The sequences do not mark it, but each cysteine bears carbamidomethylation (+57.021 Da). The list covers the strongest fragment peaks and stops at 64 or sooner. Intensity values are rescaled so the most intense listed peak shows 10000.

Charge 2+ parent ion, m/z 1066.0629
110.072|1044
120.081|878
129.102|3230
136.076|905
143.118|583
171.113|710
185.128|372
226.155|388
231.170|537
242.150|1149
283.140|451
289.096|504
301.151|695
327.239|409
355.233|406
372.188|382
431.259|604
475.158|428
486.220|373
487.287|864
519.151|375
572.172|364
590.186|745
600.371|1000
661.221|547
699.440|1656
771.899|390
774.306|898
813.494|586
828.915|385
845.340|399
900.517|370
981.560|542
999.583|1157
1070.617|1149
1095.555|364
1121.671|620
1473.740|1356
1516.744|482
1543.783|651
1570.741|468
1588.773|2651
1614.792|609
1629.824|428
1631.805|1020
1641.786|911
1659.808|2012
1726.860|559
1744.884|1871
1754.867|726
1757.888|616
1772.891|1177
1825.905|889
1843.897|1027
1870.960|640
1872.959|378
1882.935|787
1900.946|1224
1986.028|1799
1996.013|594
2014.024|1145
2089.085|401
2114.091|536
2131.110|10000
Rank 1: (ac)-TSKKLVNSVAGCADDALAGLV
Conf.: very likely
Competing matches: none
Mods: acetylation on the N-terminus | Mass error: +5.7 ppm | Explained intensity: 68% | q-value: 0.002 | Taxon: Homo sapiens | Observed mass: 2130.111 Da | Stretches of unproven order: T1-K4, G11-D14
Fragment ions: {"precursor": 2131.110, "b15": 1588.773, "b16": 1659.808, "a17": 1744.884, "a20": 1986.028, "b6": 699.440, "b14": 1473.740, "b19": 1900.946, "b17": 1772.891, "b9": 999.583, "b10": 1070.617, "LAG internal": 242.150, "b20": 2014.024, "b18": 1843.897, "a16": 1631.805, "b5": 600.371, "b16-H2O": 1641.786, "b18-H2O": 1825.905, "b4": 487.287, "b19-H2O": 1882.935, "b17-H2O": 1754.867, "VNS internal": 301.151, "b20-H2O": 1996.013, "b7": 813.494, "b9-H2O": 981.560, "y2": 231.170, "AGC internal": 289.096, "b15-H2O": 1570.741, "VNS-H2O internal": 283.140, "LAGL internal": 355.233, "NSVA internal": 372.188, "a19": 1872.959, "b8": 900.517}

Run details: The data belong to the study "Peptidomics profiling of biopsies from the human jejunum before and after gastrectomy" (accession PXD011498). Sample organism: Homo sapiens. The study asks whether the peptide hormone content of the human jejunum changes after total gastrectomy, which could explain the raised plasma GLP-1 and PYY seen after surgery. Jejunal biopsies taken at surgery were compared with endoscopic biopsies from the same site after surgery, using intact-peptide LC-MS/MS. Conditions of this sample: material: jejunum biopsy tissue; extract: peptides, guanidine HCl homogenate, acetonitrile precipitation, HLB solid phase extraction, reduced and alkylated. Which protease was used? None; the peptides were measured undigested. The peptides were measured on Q Exactive.